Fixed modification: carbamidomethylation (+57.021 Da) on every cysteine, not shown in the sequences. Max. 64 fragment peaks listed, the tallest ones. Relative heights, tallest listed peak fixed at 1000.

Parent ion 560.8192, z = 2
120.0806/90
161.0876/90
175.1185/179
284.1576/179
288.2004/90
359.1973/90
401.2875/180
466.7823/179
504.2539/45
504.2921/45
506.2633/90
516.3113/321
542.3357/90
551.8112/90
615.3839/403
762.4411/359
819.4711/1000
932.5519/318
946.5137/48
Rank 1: STLGFVDLLR
Posterior probability: 99%
Modifications: none
Formula: C51H85N13O15
Theoretical neutral mass: 1119.6288 Da
Mass error: -4.4 ppm
Intensity explained: 93%
Bonds covered: 8 of 9
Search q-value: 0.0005
Protein: Ribulose bisphosphate carboxylase large chain (rbcL, O03042)
Position in protein: 341-350
Peptide ends: one end was not made by the enzyme
Stretches of unproven order: S1-T2
Fragment ions:
- imm(F), 120.0806
- y1, 175.1185
- b3-H2O, 284.1576
- y2, 288.2004
- b4, 359.1973
- y3, 401.2875
- y8++, 466.7823
- b5, 506.2633
- y4, 516.3113
- parent-H2O++, 551.8112
- y5, 615.3839
- y6, 762.4411
- y7, 819.4711
- y8, 932.5519
- b9, 946.5137

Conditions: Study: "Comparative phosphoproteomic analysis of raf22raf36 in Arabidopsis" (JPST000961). Species sampled: Arabidopsis thaliana. The study examines how the Raf-like kinases Raf36 and Raf22, which act downstream of SnRK2 kinases, shape abscisic acid (ABA) signalling in Arabidopsis. Phosphoproteomes of wild-type and raf22raf36-1 double mutant plants were compared to find proteins phosphorylated downstream of these kinases. The digestion used trypsin. Which instrument? TripleTOF 5600.